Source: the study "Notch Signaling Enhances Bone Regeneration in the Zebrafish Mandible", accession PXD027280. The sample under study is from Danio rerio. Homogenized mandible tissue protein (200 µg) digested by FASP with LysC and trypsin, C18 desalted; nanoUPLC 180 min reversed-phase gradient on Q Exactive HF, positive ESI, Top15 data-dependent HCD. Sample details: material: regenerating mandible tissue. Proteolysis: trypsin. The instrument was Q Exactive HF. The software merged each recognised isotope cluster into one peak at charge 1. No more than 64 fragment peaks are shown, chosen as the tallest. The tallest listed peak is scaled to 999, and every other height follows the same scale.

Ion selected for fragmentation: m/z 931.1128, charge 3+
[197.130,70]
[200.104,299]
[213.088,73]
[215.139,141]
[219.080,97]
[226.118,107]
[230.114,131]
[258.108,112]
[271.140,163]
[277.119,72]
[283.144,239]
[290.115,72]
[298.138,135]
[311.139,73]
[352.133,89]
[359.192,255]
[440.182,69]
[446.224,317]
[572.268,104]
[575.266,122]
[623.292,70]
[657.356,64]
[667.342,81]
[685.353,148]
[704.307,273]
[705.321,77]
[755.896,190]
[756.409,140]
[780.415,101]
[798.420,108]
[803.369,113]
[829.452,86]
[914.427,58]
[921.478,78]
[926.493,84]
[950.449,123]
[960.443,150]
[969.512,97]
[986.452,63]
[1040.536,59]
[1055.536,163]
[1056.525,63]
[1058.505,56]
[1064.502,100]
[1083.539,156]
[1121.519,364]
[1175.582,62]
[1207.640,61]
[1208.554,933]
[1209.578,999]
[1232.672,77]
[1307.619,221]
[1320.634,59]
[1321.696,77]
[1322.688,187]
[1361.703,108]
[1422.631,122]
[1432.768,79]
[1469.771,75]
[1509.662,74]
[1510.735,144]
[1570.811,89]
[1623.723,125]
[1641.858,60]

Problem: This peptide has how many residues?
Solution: 26 residues.

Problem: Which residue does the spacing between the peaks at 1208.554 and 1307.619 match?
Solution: Delta = 99.065; match: valine (V) (residue mass 99.068).

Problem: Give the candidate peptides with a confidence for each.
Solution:
- AQAATELLQELNSDVSGNFVEESPDK - 0.99

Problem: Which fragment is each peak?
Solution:
- 200.104: b2
- 213.088: internal-PD
- 230.114: internal-QE-CO
- 258.108: internal-QE
- 271.140: b3
- 359.192: y3
- 446.224: y4
- 572.268: b6
- 575.266: y5
- 657.356: a7
- 667.342: b7-H2O
- 685.353: b7
- 704.307: y6
- 780.415: b8-H2O
- 798.420: b8
- 803.369: y7
- 926.493: b9
- 950.449: y8
- 1055.536: b10
- 1064.502: y9
- 1121.519: y10
- 1208.554: y11
- 1307.619: y12
- 1422.631: y13
- 1509.662: y14
- 1623.723: y15